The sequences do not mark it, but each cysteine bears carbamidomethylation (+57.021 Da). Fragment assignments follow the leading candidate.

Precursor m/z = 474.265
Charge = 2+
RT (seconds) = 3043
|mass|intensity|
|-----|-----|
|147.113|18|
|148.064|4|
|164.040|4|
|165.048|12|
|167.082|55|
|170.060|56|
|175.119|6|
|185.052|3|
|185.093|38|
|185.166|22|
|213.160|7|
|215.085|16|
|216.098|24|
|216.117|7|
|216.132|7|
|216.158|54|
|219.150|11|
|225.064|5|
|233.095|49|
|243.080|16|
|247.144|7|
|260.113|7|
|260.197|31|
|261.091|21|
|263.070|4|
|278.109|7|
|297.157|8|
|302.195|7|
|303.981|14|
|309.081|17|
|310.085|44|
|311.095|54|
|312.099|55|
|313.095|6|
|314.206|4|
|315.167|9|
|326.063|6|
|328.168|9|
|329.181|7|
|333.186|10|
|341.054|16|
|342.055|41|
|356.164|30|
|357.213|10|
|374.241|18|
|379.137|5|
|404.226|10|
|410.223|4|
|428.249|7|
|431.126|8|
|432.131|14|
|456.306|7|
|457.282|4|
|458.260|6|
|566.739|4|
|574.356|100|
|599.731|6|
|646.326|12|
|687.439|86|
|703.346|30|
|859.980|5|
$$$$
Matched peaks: 147.113 y1+; 260.197 y2+; 374.241 y3+; 574.356 y5+; 687.439 y6+; 261.091 b2+; 357.213 y3-NH3+; 457.282 y4-H2O+; 458.260 y4-NH3+; 243.080 b2-H2O+; 356.164 b3-H2O+; 233.095 a2+; 297.157 int. VTN-H2O; 314.206 int. LVT; 315.167 int. VTN; 329.181 int. TNL; 428.249 int. LVTN
Putative peptide: EMLVTNLK
Estimated confidence: 95%
Cleavages seen: 5 of 7
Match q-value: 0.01
From protein: Aspartate aminotransferase (got2b, Q7ZWF5)
Position in protein: 354-361
Protein's organism: Danio rerio
Order not shown by the fragments: E1-M2, V4-T5

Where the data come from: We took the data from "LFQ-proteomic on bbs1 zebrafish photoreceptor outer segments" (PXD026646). Sample: Danio rerio. The sample: material: photoreceptor outer segments (retina); genotype: bbs1 knockout; time: adult, 5 months; extract: sucrose gradient enriched outer segments. Proteins were cut into peptides with trypsin. Mass spectrometer Q Exactive HF, fragmentation HCD.